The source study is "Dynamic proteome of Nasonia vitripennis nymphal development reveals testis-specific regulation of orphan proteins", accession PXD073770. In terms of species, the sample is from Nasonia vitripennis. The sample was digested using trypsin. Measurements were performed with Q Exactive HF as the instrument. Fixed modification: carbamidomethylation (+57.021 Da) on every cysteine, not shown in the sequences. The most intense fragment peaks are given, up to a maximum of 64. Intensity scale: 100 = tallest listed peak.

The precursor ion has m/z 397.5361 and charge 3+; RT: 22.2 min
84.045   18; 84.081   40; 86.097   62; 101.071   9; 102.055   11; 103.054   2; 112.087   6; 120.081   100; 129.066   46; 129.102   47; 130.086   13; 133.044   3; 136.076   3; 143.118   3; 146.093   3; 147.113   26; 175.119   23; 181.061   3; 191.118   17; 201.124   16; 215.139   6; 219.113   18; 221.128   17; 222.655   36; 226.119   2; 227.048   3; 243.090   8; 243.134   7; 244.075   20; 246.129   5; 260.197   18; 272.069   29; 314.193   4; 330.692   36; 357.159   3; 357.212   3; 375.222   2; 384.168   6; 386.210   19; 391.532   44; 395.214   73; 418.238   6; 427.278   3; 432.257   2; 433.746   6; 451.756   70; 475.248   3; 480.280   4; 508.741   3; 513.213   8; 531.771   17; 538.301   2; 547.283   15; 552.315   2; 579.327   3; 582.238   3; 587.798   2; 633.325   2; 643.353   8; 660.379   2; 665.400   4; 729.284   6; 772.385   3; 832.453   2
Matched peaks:
* 175.119 = y1 +R
* 222.655 = y3 2+ +IR
* 660.379 = y5 +SE
* 330.692 = y5 2+
* 395.214 = y6 2+ +E
* 451.756 = y7 2+ +I
* 531.771 = y8 2+ +C
* 508.741 = b8 2+
* 314.193 = y2-NH3
* 427.278 = y3-NH3
* 643.353 = y5-NH3
* 386.210 = y6-H2O 2+
* 272.069 = b2-NH3
* 384.168 = b3-H2O
* 513.213 = b4-H2O
* 729.284 = b6-H2O
* 101.071 = a1
* 391.532 = precursor-H2O 3+
* 215.139 = int. IE-CO
* 243.134 = int. IE
* 84.045 = imm(E-H2O)
* 86.097 = imm(L/I)
* 102.055 = imm(E)
* 112.087 = imm(R-NH3)
* 133.044 = imm(C(cam))
Call: QCIESEIRR
Confidence in the match: 99%
Other contenders: none
Modifications: only the fixed ones | Elemental formula: C47H83N17O17S | Calculated mass: 1189.5874 Da | Mass error: -0.7 ppm | Bond coverage: 6 of 8 | Source protein: vesicle-fusing ATPase (A0A7M7G6V3) | Measured neutral mass: 1189.586 Da | Order not fixed by the main ion series: S5-E6, I7-R8